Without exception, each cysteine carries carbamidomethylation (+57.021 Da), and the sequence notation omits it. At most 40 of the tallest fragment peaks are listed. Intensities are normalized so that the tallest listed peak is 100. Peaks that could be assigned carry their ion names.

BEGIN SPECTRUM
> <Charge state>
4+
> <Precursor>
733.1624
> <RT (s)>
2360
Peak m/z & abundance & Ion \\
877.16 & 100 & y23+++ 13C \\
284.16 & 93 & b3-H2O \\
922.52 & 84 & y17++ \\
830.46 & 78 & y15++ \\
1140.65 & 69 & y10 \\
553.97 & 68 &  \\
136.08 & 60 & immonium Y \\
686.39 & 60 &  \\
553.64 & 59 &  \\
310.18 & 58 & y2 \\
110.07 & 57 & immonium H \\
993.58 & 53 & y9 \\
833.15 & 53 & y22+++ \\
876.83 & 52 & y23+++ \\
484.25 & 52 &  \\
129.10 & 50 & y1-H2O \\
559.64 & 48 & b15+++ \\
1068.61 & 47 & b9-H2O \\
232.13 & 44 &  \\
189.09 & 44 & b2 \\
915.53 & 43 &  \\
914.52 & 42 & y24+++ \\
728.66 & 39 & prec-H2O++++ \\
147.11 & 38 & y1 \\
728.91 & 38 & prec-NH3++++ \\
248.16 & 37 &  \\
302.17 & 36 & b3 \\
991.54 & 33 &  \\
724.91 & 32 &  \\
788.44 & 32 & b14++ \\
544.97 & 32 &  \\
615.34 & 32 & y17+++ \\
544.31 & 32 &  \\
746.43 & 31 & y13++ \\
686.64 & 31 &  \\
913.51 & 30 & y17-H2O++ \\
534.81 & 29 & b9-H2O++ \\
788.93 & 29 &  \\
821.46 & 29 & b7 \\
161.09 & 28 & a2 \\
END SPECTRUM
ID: STLMFLKKHPSPAHTLFSGNKALLYK
Estimated confidence: 0.99
Formula: C137H217N35O34S | Monoisotopic mass: 2928.6048 Da | Intensity explained: 71% | Taxon: Homo sapiens | Measured neutral mass: 2928.620 Da

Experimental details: The sample was sourced from Homo sapiens. The digestion used trypsin. Fragmentation method: HCD.